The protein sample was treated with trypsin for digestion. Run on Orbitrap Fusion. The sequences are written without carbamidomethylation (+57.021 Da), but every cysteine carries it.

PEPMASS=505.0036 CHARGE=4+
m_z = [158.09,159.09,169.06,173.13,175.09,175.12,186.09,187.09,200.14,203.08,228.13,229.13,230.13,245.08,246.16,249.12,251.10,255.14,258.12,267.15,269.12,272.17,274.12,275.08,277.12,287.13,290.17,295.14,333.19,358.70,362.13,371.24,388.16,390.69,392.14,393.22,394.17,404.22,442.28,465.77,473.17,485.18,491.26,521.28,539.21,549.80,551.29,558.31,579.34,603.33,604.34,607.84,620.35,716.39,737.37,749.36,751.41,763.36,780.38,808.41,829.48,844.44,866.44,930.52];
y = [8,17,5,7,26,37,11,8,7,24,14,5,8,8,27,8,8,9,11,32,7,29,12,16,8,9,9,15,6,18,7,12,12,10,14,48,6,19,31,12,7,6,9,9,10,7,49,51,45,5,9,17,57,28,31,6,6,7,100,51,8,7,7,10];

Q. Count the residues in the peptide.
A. Residue count: 17.

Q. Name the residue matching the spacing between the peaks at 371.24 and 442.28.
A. Difference 71.04, in line with alanine (A) (residue mass 71.04).

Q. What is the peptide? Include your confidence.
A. {"FFEDYTVGQTLHHAVPR": 0.99}

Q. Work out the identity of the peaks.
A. 175.12: y1 | 272.17: y2 | 371.24: y3 | 442.28: y4 | 579.34: y5 | 290.17: y5++ | 716.39: y6 | 358.70: y6++ | 829.48: y7 | 930.52: y8 | 465.77: y8++ | 558.31: y10++ | 607.84: y11++ | 295.14: b2 | 539.21: b4 | 158.09: y1-NH3 | 255.14: y2-NH3 | 521.28: y9-NH3++ | 549.80: y10-NH3++ | 267.15: a2 | 269.12: internal GQT-H2O | 287.13: internal GQT | 392.14: internal FED

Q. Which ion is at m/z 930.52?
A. The ion y8 gives the peak at m/z 930.52; it corresponds to the last 8 residues (TLHHAVPR), charge 1+.

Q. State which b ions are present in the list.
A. b2 and b4.